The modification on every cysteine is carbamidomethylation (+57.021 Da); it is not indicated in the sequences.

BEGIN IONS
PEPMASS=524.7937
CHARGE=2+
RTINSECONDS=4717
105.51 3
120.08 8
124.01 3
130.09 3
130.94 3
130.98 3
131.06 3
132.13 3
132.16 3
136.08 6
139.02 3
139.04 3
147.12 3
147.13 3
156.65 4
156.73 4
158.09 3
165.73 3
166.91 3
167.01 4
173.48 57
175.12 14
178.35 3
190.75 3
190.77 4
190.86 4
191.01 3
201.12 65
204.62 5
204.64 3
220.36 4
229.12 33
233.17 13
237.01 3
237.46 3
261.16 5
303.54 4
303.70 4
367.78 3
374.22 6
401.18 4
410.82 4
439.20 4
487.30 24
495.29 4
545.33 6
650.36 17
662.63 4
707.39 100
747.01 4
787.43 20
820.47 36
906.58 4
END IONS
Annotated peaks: 136.08 is imm(Y) | 158.09 is y1-NH3+ | 175.12 is y1+ | 201.12 is a2+ | 229.12 is b2+ | 374.22 is y3+ | 487.30 is y4+ | 650.36 is y5+ | 707.39 is y6+ | 820.47 is y7+
Peptide matches:
- DLLGYLAQR (0.99)
Molecular formula: C47H77N13O14 | Calculated monoisotopic mass: 1047.5713 Da | Mass error: +1.5 ppm | Share of listed intensity explained: 56% | Backbone bonds with an ion: 6 of 8 | From protein: Uncharacterized protein (DVU_0851, Q72DS8) | Location: 28-36 | Taxon: Nitratidesulfovibrio vulgaris | Termini: one end was not made by the enzyme | Order not shown by the fragments: D1-L2, A7-Q8

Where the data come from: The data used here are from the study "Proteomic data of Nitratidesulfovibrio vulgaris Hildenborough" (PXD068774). Taxonomy: Nitratidesulfovibrio vulgaris str. Hildenborough. Cell pellets freeze-thaw lysed, deoxycholate, DTT/IAA, in-solution trypsin digestion, BSA spike, C18 ziptip desalting; nanoLC C18 120-min gradient, Orbitrap Fusion positive mode, CID MS2 in ion trap, label-free. Sample conditions: strain: Hildenborough DSM 644; material: whole cell pellet; treatment: no sulfamethoxazole; dose: 0 µM; medium: hydrogen, acetate, sulfate; time: day 31, late stationary phase; extract: tryptic digest of crude extract. The digestion used trypsin. The measurements used Orbitrap Fusion as the mass spectrometer and HCD for fragmentation.